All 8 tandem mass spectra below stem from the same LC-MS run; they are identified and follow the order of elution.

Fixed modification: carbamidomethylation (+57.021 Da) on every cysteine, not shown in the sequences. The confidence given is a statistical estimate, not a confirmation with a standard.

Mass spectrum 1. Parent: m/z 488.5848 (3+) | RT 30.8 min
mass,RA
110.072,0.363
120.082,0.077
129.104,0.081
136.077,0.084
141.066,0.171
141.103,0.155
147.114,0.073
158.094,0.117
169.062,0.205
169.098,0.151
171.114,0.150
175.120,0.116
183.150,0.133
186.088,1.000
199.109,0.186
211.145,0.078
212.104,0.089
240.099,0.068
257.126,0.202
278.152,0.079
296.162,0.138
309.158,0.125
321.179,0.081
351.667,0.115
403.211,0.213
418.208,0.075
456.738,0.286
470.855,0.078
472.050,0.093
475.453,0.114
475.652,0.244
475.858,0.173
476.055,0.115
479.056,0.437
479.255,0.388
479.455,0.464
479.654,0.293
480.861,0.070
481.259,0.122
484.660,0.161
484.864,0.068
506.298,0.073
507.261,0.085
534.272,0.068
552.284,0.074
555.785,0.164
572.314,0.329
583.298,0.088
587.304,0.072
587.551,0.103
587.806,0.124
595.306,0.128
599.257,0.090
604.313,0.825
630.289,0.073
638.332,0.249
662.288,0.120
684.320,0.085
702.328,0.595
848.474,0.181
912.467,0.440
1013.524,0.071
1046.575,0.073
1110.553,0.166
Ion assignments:
y1 +K 147.114
y3 +SS 321.179
y6 +PM[+15.9949]H 702.328
y6²⁺ 351.667
y8 +PL 912.467
y8²⁺ 456.738
y9 +T 1013.524
y9²⁺ 507.261
y10²⁺ +P 555.785
y11²⁺ +P 604.313
y11³⁺ 403.211
b2 +AN 186.088
b3 +A 257.126
b6 +PPT 552.284
y1-H2O 129.104
y6-CH4SO 638.332
y6-H2O 684.320
y10-CH4SO 1046.575
y11-CH4SO²⁺ 572.314
y11-H2O²⁺ 595.306
b2-NH3 169.062
b3-NH3 240.099
b6-H2O 534.272
a2 158.094
int. AP-CO 141.103
int. AP 169.098
int. PT-CO 171.114
int. PL-CO 183.150
int. PT 199.109
int. PL 211.145
int. PPT-H2O 278.152
int. PPT 296.162
int. PPTPL 506.298
H immonium 110.072
Best match: ANAPPTPLPM[+15.9949]HSSK (near certain)
Modified residues: oxidation on M10; Molecular formula: C63H102N18O20S; Precursor mass error: +6.0 ppm; Explained intensity: 61%; Species: Homo sapiens

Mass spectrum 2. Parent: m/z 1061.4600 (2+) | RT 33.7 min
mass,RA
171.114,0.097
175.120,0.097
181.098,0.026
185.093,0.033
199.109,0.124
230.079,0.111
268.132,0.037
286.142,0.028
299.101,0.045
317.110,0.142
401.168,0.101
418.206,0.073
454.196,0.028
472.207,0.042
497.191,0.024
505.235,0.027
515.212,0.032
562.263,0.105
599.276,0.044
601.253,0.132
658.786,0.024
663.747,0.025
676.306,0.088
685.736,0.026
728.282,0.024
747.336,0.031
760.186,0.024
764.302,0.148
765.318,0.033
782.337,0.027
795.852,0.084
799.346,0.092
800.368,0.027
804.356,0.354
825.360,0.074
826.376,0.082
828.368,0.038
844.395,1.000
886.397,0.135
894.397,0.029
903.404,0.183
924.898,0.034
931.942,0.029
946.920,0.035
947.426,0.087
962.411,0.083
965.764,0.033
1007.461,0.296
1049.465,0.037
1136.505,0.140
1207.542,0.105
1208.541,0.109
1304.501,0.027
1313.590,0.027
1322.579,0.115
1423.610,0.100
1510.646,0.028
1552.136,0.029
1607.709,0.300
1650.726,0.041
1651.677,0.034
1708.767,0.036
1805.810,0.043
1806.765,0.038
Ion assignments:
y1 +R 175.120
y4 +GAD 418.206
y5 +S 505.235
y6 +G 562.263
y7 +N 676.306
y8 +A 747.336
y9 +P 844.395
y10 +Y 1007.461
y11 +E 1136.505
y12 +A 1207.542
y13 +D 1322.579
y14 +T 1423.610
y15 +S 1510.646
y16 +P 1607.709
y16²⁺ 804.356
y17 +T 1708.767
y18 +P 1805.810
y18²⁺ 903.404
y19²⁺ +S 946.920
b2 +[+43.0058]-DA 230.079
b3 +S 317.110
b5 +PT 515.212
y9-H2O 826.376
y16-NH3²⁺ 795.852
y18-H2O²⁺ 894.397
b3-H2O 299.101
b8-H2O 782.337
int. PT-CO 171.114
int. PT-H2O 181.098
int. SP 185.093
int. PT 199.109
int. SPT-H2O 268.132
int. SPT 286.142
int. PSTD 401.168
int. PSTDA 472.207
int. PSTDAE 601.253
y12 13C 1208.541
Best match: [+43.0058]-DASPTPSTDAEYPANGSGADR (near certain)
Modified residues: carbamylation on the N-terminus; Molecular formula: C85H128N26O38; Precursor mass error: +8.1 ppm; Explained intensity: 78%; Species: Homo sapiens

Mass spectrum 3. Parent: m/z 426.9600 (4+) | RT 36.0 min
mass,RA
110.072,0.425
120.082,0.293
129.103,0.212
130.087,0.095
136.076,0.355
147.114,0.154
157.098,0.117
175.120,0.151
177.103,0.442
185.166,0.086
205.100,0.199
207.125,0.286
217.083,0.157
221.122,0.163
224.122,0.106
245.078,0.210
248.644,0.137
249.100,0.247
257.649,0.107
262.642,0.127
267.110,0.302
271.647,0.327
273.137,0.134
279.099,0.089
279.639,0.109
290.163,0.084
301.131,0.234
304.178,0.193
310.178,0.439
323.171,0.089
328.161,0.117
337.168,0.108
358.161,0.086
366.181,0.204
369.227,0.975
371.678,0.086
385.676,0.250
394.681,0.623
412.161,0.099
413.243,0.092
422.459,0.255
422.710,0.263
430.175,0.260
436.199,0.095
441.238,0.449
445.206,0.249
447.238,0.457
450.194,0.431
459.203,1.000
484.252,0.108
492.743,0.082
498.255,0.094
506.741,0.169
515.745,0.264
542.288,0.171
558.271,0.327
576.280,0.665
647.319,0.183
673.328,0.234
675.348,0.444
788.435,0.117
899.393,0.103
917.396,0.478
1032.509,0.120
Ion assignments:
y1 +K 147.114
y2 +Y 310.178
y3 +H 447.238
y3²⁺ 224.122
y4 +E 576.280
y5 +V 675.348
y6 +L 788.435
y8 +DE 1032.509
b2 +RF 304.178
b3 +H 441.238
b3²⁺ 221.122
b4 +T 542.288
b4²⁺ 271.647
b5 +M 673.328
b5²⁺ 337.168
b6²⁺ +D 394.681
b7 +E 917.396
b7²⁺ 459.203
b8²⁺ +L 515.745
y1-H2O 129.103
y1-NH3 130.087
y4-H2O 558.271
y4-H2O²⁺ 279.639
b4-H2O²⁺ 262.642
b5-H2O²⁺ 328.161
b6-H2O²⁺ 385.676
b7-H2O 899.393
b7-H2O²⁺ 450.194
b8-H2O²⁺ 506.741
a3 413.243
precursor-H2O⁴⁺ 422.459
precursor-NH3⁴⁺ 422.710
int. DE-CO 217.083
int. DE 245.078
int. EH-H2O 249.100
int. EH 267.110
int. HY-CO 273.137
int. HY 301.131
int. DEL 358.161
int. VEH 366.181
int. EHY-H2O 412.161
int. EHY 430.175
H immonium 110.072
F immonium 120.082
Y immonium 136.076
Best match: RFHTMDELVEHYK (near certain)
Modified residues: none; Molecular formula: C76H113N21O22S; Precursor mass error: +1.1 ppm; Explained intensity: 77%; Species: Homo sapiens

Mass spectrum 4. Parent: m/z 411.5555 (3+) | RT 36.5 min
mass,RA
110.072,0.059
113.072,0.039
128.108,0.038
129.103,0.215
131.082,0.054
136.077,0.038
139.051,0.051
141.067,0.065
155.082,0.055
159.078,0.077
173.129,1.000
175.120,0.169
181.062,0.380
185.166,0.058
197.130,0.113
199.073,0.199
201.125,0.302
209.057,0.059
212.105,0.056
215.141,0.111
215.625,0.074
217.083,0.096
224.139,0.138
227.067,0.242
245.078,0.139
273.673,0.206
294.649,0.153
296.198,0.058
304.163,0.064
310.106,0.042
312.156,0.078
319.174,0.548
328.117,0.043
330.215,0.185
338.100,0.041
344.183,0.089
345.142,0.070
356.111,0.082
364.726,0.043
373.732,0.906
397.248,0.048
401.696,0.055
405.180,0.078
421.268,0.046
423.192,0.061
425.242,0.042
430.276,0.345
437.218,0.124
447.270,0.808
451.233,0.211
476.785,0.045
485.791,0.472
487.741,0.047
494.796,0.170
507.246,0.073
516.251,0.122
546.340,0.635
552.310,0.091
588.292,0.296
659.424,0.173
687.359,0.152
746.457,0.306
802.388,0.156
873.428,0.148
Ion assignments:
y1 +R 175.120
y3 +GS 319.174
y4 +K 447.270
y4²⁺ 224.139
y5 +V 546.340
y5²⁺ 273.673
y6 +L 659.424
y6²⁺ 330.215
y7 +S 746.457
y7²⁺ 373.732
y8²⁺ +L 430.276
y9²⁺ +E 494.796
y10²⁺ +D 552.310
b2 +ED 245.078
y4-NH3²⁺ 215.625
y7-H2O²⁺ 364.726
y8-H2O²⁺ 421.268
y9-H2O²⁺ 485.791
b2-H2O 227.067
b3-H2O 356.111
a2 217.083
int. LS-CO 173.129
int. LS 201.125
Best match: EDELSLVKGSR (near certain)
Modified residues: none; Molecular formula: C51H89N15O20; Precursor mass error: +3.1 ppm; Explained intensity: 64%; Species: Homo sapiens

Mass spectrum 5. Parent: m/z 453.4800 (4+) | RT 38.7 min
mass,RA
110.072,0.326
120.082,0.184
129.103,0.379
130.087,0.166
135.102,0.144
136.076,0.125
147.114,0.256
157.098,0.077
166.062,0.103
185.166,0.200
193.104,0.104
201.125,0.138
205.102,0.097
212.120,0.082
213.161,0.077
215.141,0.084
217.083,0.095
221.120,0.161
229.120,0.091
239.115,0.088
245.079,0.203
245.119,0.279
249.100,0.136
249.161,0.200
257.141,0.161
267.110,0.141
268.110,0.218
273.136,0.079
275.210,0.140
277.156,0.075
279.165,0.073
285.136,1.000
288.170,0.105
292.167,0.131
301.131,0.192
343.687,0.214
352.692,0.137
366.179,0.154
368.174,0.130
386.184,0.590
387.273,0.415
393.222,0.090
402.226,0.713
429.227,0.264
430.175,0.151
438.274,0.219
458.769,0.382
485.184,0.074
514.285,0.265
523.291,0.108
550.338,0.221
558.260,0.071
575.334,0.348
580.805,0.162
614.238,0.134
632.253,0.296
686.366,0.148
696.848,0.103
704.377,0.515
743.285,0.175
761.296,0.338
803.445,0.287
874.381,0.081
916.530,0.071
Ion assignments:
y1 +K 147.114
y2 +K 275.210
y3 +Y 438.274
y4 +H 575.334
y4²⁺ 288.170
y5 +E 704.377
y5²⁺ 352.692
y6 +V 803.445
y6²⁺ 402.226
y7 +L 916.530
y7²⁺ 458.769
y8²⁺ +E 523.291
y1-H2O 129.103
y1-NH3 130.087
y5-H2O 686.366
y5-H2O²⁺ 343.687
y6-H2O²⁺ 393.222
y8-H2O²⁺ 514.285
int. VEH 366.179
int. HYK 429.227
int. EHY 430.175
H immonium 110.072
F immonium 120.082
Y immonium 136.076
Best match: [+42.0106]-KFSTMEELVEHYKK (very likely)
Modified residues: acetylation on the N-terminus; Molecular formula: C82H127N19O25S; Precursor mass error: -3.4 ppm; Explained intensity: 44%; Species: Homo sapiens

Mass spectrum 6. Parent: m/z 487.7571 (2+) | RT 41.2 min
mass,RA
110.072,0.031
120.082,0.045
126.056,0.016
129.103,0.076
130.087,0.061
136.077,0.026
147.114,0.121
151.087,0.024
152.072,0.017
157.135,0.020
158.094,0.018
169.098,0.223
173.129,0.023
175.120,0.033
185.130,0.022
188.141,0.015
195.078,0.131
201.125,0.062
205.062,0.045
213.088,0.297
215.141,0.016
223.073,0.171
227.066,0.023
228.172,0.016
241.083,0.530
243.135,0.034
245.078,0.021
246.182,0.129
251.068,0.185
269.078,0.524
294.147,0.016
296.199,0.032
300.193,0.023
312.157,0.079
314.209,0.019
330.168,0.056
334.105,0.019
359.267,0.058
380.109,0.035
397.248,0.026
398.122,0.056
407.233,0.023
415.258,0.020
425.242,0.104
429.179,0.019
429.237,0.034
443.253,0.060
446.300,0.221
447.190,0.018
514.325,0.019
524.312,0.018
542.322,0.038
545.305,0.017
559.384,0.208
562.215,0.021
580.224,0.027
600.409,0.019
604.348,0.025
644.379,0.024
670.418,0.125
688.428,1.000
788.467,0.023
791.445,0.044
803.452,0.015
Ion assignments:
y1 +K 147.114
y2 +V 246.182
y3 +L 359.267
y4 +S 446.300
y5 +L 559.384
y6 +E 688.428
y7 +D 803.452
y1-H2O 129.103
y1-NH3 130.087
y2-H2O 228.172
y4-NH3²⁺ 215.141
y6-H2O 670.418
b2-H2O 269.078
b3-H2O 398.122
int. LS-CO 173.129
int. LS 201.125
int. DE-H2O 227.066
int. EL 243.135
int. DE 245.078
int. LSL-H2O 296.199
int. SLV 300.193
int. ELS-H2O 312.157
int. LSL 314.209
int. ELS 330.168
int. ELSL 443.253
Best match: [+42.0106]-EDELSLVK (near certain)
Modified residues: acetylation on the N-terminus; Molecular formula: C42H71N9O17; Precursor mass error: +2.9 ppm; Explained intensity: 56%; Species: Homo sapiens

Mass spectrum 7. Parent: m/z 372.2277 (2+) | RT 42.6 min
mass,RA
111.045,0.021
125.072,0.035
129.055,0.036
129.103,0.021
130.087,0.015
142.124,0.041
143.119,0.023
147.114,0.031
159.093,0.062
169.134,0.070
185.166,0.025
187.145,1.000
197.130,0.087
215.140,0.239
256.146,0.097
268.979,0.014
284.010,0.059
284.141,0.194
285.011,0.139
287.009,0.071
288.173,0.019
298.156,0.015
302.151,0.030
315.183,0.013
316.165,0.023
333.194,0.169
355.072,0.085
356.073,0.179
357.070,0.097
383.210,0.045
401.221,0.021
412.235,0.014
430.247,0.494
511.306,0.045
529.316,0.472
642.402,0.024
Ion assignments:
y1 +K 147.114
y2 +W 333.194
y3 +P 430.247
y4 +V 529.316
y5 +I 642.402
b2 +TI 215.140
y1-H2O 129.103
y1-NH3 130.087
y2-H2O 315.183
y2-NH3 316.165
y3-H2O 412.235
y4-H2O 511.306
b2-H2O 197.130
a2 187.145
int. PW-CO 256.146
int. PW 284.141
int. VPW 383.210
W immonium 159.093
Best match: TIVPWK (near certain)
Modified residues: none; Molecular formula: C37H58N8O8; Precursor mass error: +4.1 ppm; Explained intensity: 76%

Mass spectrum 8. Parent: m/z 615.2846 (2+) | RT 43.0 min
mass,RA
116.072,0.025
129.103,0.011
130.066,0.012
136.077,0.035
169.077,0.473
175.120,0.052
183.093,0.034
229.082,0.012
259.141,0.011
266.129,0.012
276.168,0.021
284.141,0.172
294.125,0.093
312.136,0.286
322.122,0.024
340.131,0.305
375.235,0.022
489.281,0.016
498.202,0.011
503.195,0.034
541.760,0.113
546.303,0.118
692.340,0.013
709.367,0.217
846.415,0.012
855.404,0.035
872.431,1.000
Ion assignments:
y1 +R 175.120
y2 +T 276.168
y3 +V 375.235
y4 +N 489.281
y5 +G 546.303
y6 +Y 709.367
y7 +Y 872.431
y2-NH3 259.141
y6-NH3 692.340
y7-NH3 855.404
b2-H2O 340.131
b3-H2O 503.195
int. YYGN 498.202
Y immonium 136.077
Best match: [+42.0106]-EWYYGNVTR (near certain)
Modified residues: acetylation on the N-terminus; Molecular formula: C57H76N14O17; Precursor mass error: +2.7 ppm; Explained intensity: 60%; Species: Homo sapiens

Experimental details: The sample originates from Homo sapiens. enzyme=trypsin. Fragmented using HCD.